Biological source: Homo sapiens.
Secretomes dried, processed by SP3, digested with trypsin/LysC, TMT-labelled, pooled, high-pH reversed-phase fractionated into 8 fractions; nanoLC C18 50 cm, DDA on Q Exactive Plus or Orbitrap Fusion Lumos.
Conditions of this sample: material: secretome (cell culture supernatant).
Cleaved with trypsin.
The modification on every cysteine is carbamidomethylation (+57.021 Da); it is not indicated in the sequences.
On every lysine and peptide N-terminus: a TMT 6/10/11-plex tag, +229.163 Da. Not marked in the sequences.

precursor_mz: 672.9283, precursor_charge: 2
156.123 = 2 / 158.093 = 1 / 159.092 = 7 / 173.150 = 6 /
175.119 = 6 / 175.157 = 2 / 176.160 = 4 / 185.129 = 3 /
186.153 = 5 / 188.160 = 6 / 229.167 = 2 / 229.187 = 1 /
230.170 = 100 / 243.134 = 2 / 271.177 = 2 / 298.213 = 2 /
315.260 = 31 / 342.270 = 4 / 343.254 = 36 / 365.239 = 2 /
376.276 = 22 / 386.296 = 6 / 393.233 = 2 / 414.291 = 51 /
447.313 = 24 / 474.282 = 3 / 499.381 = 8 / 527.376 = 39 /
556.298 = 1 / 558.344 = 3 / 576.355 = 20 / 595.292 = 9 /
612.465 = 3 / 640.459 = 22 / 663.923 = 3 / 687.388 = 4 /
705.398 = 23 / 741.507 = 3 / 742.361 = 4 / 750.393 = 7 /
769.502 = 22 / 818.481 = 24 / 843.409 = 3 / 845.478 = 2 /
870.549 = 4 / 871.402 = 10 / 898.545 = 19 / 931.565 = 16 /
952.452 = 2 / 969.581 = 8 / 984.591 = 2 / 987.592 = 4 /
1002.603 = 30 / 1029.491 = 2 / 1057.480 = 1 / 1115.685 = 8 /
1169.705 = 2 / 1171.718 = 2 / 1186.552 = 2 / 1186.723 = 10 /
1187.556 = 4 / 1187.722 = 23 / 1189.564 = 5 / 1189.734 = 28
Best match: IALLEEAK (almost certain, 98%)
PTMs: only the fixed ones; Monoisotopic mass: 1343.8430 Da; Precursor mass error: -0.7 ppm; Cleavages seen: 7 of 7; Observed mass: 1343.842 Da
Peaks accounted for:
185.129,internal AL
230.170,tag ion
243.134,internal LE
298.213,internal ALL
315.260,a(1)
343.254,b(1)
376.276,y(1)
386.296,a(2)
414.291,b(2)
447.313,y(2)
499.381,a(3)
527.376,b(3)
558.344,y(3)-18
576.355,y(3)
612.465,a(4)
640.459,b(4)
663.923,precursor-18^2
687.388,y(4)-18
705.398,y(4)
741.507,a(5)
769.502,b(5)
818.481,y(5)
870.549,a(6)
898.545,b(6)
931.565,y(6)
969.581,b(7)
984.591,y(7)-18
1002.603,y(7)